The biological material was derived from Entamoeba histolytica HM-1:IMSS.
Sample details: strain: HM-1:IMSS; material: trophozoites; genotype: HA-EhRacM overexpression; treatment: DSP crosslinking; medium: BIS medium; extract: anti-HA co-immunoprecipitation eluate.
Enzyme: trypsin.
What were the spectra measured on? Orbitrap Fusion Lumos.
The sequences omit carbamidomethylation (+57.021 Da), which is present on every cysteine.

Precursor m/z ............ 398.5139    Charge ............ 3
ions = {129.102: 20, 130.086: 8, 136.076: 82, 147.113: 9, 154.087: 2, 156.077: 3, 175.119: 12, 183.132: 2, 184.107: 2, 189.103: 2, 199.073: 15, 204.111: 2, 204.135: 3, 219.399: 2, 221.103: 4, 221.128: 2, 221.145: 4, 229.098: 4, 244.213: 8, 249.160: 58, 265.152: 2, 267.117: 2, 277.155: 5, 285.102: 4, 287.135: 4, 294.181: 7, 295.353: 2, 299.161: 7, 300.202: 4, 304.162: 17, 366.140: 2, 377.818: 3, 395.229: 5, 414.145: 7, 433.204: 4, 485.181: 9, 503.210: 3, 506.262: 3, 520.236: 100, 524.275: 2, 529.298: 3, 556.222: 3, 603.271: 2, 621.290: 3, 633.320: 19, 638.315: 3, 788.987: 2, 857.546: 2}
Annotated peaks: y1-H2O 129.102; y1-NH3 130.086; y1 147.113; b2-CH4SO 221.103; y2-NH3 277.155; b2 285.102; y2 294.181; y3 395.229; b3 414.145; b4 485.181; y4-H2O 506.262; y4 524.275; b5 556.222; y5-NH3 621.290; y5 638.315
Putative peptide: M[+15.9949]HEAANETFK 0.90
Monoisotopic mass: 1192.5183 Da; Mass error: +1.3 ppm; Backbone bonds with an ion: 8 of 9; Protein match: Pelota protein, putative (EHI_019600, C4MA46); Stretches of unproven order: M1-H2